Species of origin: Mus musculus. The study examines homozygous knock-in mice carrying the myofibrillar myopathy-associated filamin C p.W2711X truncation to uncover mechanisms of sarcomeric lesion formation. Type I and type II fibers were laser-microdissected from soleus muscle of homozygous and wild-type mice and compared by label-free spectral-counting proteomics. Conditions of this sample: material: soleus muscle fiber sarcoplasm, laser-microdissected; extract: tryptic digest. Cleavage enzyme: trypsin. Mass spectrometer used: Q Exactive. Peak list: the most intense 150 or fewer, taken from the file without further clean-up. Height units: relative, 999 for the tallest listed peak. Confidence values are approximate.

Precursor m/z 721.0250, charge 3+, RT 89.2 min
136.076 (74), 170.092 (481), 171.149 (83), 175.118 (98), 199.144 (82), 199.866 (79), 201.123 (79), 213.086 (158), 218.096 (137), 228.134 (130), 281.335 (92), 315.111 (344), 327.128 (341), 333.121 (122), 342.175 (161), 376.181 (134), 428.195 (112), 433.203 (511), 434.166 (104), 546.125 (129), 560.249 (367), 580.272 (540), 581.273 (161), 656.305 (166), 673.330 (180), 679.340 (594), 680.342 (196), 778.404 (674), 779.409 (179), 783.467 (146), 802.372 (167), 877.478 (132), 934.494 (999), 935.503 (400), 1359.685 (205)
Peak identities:
y3 +NDK: 376.181
y4 +G: 433.203
y5 +F: 580.272
y6 +V: 679.340
y7 +V: 778.404
y8 +V: 877.478
y9 +G: 934.494
y13: 1359.685
b3 +[Carbamidomethyl]-GMS: 333.121
b5 +LN: 560.249
b6 +L: 673.330
b7 +E: 802.372
b3-H2O: 315.111
b4-H2O: 428.195
b6-NH3: 656.305
a2: 218.096
int(VV-CO): 171.149
int(VV): 199.144
int(SL): 201.123
int(PD): 213.086
int(LN): 228.134
int(PDN): 327.128
int(FGND): 434.166
y5 iso1: 581.273
y6 iso1: 680.342
y7 iso1: 779.409
y9 iso1: 935.503
Candidate sequences: {"[Carbamidomethyl]-GMSLNLEPDNVGVVVFGNDK": "70%"}
Neutral mass: 2160.053 Da